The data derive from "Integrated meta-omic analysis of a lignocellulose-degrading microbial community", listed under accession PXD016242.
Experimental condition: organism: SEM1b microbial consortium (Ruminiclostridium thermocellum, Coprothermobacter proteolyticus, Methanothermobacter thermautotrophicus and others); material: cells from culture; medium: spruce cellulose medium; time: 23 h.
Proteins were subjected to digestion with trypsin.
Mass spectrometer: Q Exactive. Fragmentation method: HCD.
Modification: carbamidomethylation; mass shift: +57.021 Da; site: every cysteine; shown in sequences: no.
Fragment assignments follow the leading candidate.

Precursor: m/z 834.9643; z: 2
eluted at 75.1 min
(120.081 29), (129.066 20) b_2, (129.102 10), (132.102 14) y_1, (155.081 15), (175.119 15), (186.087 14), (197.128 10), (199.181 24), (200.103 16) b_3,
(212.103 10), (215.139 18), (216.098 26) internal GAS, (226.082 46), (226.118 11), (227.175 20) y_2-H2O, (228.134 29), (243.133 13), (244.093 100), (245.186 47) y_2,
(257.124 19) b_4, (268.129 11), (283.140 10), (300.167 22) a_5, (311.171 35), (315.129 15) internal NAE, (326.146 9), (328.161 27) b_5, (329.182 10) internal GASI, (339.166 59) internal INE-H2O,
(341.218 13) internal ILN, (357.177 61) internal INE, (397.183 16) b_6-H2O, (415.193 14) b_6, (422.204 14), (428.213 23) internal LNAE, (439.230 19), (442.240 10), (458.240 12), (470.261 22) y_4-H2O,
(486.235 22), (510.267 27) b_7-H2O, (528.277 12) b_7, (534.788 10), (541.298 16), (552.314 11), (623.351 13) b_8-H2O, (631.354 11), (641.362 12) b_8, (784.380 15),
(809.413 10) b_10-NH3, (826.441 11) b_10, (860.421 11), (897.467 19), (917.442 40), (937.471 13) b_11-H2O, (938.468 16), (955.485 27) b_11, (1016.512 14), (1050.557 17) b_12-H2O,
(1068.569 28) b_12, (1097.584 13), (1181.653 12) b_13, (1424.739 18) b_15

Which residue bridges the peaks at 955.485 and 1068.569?
The step is 113.084; leucine or isoleucine (L/I) has residue mass 113.084 and matches it.

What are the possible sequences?
GAAGASILNAELINEIL (high, 99%)

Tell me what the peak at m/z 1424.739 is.
m/z 1424.739 corresponds to b_15, i.e. the first 15 residues (GAAGASILNAELINE), charge 1+.